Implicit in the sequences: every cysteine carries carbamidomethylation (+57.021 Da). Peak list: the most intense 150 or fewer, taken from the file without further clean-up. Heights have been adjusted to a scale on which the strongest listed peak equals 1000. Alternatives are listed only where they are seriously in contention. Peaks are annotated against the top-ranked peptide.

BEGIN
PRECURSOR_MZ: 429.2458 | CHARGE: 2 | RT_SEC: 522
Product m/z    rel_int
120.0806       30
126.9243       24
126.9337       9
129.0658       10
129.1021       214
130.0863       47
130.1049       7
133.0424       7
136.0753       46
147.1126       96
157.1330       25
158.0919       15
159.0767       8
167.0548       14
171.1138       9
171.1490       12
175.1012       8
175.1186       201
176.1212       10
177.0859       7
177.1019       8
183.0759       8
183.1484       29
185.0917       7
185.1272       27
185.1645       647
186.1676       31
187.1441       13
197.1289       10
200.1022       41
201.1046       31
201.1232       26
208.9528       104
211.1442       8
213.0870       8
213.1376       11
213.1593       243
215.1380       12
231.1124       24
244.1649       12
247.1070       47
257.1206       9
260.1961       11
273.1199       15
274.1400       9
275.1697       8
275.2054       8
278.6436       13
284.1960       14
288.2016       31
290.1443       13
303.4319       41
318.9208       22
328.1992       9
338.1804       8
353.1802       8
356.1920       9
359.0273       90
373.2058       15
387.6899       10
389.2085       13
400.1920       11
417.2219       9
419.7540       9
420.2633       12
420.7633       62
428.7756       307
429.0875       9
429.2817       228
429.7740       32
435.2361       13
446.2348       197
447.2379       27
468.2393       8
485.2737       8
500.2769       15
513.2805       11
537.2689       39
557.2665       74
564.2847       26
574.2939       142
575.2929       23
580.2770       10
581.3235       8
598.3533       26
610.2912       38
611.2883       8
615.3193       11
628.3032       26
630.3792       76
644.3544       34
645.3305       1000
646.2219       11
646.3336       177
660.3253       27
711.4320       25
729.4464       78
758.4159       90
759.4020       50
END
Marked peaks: internal IA-CO 157.1330 | y1-NH3 158.0919 | y1 175.1186 | y1 isotope 176.1212 | internal IA 185.1272 | a2 185.1645 | a2 isotope 186.1676 | internal AQ 200.1022 | b2 213.1593 | y2-NH3 273.1199 | y5-H2O²⁺ 278.6436 | b3 284.1960 | y2 290.1443 | internal AQGV 356.1920 | y4 446.2348 | y4 isotope 447.2379 | y5-NH3 557.2665 | y5 574.2939 | y5 isotope 575.2929 | y6-NH3 628.3032 | y6 645.3305 | y6 isotope 646.3336 | y7 758.4159
Likeliest peptide: VIAQGVDR, probability 99%
Modifications: none | Formula: C36H64N12O12 | Precursor error: +0.4 ppm | Matched intensity: 56% | Bonds covered: 6 of 7 | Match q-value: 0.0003 | Protein's organism: Stylophora pistillata | Order taken from the database: G5-V6

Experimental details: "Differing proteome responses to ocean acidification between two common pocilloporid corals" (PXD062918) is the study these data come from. Source organism: Stylophora pistillata. Recorded for this sample: material: whole body tissue; treatment: seawater pCO2 ~940 ppm; time: 62 days; medium: seawater at 28 C; method: Q Exactive HF, label-free. Digestion: trypsin. Fragmentation was carried out by HCD.